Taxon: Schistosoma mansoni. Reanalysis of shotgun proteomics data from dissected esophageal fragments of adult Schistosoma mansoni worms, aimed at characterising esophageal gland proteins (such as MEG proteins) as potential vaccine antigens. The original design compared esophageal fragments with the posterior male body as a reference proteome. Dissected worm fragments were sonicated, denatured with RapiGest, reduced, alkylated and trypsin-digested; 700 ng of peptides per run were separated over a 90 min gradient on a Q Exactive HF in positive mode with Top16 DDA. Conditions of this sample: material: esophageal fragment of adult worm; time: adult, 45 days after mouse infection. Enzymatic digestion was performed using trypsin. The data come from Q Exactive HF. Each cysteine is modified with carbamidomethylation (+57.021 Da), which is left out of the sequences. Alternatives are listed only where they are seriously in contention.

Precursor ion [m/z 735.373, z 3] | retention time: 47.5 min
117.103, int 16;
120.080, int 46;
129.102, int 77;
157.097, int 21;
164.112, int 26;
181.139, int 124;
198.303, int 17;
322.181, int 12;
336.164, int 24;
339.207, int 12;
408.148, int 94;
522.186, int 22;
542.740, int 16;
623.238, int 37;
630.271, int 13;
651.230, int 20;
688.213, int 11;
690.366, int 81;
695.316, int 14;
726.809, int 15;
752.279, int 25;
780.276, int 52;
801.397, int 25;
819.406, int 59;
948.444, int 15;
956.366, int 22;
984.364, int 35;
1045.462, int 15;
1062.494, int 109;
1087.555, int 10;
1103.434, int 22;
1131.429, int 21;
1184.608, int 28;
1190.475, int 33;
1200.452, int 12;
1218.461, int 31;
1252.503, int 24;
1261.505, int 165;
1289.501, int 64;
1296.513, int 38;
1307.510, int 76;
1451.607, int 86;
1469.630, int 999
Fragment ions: y10+ at 1087.555; y11+ at 1184.608; b6+ at 630.271; y1-H2O+ at 129.102
Likeliest peptide: TPNSTEPPPVPPEDVQITSAK - 0.60 or none of these - 0.40
Observed mass: 2203.097 Da